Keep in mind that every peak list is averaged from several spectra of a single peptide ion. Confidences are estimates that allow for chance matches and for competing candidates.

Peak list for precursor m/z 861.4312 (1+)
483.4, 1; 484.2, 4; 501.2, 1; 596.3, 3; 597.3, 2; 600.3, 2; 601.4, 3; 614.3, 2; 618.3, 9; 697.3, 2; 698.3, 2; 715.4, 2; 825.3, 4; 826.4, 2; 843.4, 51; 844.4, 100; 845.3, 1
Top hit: ENEQLTK
Confidence: confident
Mods: none | Formula: C35H60N10O15 | Matched intensity: 86% | Backbone bonds with an ion: 1 of 6 | Stretches of unproven order: E1-N2, E3-K7
Labelled peaks: 596.3 [b5-H2O], 618.3 [y5], 843.4 [precursor-H2O], 844.4 [precursor-NH3]

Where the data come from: The sample comes from Gallus gallus. Note that fragmentation was by CID. MS2 resolution: low (0.5 m/z tolerance).